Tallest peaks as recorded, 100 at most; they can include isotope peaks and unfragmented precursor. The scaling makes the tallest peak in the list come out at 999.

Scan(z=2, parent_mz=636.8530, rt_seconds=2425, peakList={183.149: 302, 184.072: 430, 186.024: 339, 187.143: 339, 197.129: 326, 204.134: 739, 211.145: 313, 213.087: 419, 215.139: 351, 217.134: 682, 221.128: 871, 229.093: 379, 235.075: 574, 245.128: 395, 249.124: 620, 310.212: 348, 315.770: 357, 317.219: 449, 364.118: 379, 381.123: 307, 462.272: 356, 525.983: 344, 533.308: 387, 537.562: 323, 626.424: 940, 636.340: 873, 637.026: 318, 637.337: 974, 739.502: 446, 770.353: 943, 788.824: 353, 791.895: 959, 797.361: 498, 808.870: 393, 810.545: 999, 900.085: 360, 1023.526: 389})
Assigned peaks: y2 = 204.134 | b2 = 229.093 | int PIV = 310.212 | y3 = 317.219 | y6 = 626.424 | y7 = 739.502 | y8 = 810.545
Interpretation: NNSM[Oxidation]ALPIVLGK [confident, 99%]
Chemical formula: C55H97N15O17S
Theoretical neutral mass: 1271.6908 Da
Mass error: +0.5 ppm
Bond coverage: 6 of 11
Source protein: DNA translocase FtsK (ftsK, Q8KBK0)
Organism: Chlorobaculum tepidum
Neutral mass: 1271.691 Da

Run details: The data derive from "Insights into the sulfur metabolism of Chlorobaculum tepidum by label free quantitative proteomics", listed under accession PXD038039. The origin of the sample is Chlorobaculum tepidum TLS. Recorded for this sample: material: extracellular sulfur globules; time: 20 hours post incubation. enzyme=trypsin. These are HCD spectra.